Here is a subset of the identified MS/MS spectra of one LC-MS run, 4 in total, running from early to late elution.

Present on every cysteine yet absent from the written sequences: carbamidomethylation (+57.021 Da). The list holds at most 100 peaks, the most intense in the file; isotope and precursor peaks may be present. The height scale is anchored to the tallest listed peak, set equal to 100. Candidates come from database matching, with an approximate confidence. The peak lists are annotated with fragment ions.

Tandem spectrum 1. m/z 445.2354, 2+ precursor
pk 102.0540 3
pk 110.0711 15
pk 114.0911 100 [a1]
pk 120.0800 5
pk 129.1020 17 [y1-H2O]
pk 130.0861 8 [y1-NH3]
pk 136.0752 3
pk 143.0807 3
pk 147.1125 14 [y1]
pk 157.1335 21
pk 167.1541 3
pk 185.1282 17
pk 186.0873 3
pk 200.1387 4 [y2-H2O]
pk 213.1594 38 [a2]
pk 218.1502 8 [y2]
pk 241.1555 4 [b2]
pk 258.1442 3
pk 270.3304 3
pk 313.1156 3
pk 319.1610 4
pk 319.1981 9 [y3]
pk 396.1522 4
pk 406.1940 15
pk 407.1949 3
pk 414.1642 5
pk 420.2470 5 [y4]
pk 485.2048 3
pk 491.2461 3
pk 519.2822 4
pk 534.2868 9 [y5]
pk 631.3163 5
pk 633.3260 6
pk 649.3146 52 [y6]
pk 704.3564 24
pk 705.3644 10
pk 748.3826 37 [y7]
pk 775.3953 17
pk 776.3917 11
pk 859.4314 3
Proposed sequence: (+42.01)-VVDNTTAK
Estimated confidence: very strong, 99%
Theoretical neutral mass: 888.4553 Da
Intensity explained: 61%

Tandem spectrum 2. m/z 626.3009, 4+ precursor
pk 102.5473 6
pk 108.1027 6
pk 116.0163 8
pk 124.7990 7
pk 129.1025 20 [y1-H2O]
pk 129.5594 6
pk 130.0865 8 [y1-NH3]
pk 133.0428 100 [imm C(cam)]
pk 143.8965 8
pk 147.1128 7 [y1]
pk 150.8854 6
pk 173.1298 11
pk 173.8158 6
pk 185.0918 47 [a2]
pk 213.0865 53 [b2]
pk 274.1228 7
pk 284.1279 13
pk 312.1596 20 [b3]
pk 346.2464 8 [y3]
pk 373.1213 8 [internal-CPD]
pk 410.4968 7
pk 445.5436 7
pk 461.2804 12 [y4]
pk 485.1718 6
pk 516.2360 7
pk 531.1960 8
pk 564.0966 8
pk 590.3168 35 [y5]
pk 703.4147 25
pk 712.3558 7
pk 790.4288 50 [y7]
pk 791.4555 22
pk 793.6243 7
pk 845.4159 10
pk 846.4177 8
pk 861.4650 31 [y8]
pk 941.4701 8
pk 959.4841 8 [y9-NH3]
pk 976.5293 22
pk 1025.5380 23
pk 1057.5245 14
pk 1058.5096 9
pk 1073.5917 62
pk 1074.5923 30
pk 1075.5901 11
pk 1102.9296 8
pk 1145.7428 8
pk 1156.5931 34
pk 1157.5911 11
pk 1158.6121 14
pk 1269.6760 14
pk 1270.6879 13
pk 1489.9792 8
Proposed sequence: DPVQCSRDVVICPDASLEDAKK
Estimated confidence: strong, 90%
Theoretical neutral mass: 2501.1890 Da
Intensity explained: 45%

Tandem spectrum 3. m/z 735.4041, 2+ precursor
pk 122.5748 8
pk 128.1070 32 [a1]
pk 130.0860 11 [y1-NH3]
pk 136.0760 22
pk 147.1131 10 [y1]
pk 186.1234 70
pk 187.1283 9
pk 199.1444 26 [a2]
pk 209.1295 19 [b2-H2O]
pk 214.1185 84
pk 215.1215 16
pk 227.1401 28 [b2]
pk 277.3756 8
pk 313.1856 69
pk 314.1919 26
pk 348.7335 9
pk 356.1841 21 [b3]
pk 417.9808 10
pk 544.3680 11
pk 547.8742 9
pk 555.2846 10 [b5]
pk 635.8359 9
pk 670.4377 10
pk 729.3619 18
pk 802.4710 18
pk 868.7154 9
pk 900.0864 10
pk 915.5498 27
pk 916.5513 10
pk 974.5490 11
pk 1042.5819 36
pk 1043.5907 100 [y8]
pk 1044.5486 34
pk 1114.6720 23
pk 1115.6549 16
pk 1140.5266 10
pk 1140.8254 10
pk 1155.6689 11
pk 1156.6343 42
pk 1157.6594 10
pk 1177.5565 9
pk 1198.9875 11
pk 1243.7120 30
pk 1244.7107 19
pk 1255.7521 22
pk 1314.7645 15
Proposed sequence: (+42.01)-LAEAQIEELRQK
Estimated confidence: strong, 90%
Theoretical neutral mass: 1468.7886 Da
Intensity explained: 25%

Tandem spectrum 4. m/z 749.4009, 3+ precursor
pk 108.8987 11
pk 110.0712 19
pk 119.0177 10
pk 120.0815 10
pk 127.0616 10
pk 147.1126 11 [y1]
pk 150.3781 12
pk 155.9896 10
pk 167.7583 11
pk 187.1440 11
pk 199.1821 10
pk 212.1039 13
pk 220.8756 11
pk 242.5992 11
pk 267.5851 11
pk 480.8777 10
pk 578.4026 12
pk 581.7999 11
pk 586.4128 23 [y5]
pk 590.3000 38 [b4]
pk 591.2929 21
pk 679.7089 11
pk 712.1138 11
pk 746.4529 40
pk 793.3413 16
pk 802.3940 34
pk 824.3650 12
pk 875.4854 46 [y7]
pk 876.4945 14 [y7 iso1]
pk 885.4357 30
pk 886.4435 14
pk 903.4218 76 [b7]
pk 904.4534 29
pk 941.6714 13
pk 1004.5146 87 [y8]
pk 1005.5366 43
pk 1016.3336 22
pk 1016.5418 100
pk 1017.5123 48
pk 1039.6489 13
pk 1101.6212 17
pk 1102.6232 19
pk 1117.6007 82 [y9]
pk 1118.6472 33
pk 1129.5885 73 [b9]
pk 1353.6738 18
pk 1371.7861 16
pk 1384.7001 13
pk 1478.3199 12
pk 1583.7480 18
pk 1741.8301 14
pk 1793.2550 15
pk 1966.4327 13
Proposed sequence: (+42.01)-DRYLPDTLLLEECGLLRK
Estimated confidence: strong, 90%
Theoretical neutral mass: 2245.1777 Da
Intensity explained: 35%

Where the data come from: Species: Homo sapiens. Proteins were cut into peptides with trypsin. Fragment ions were generated by HCD.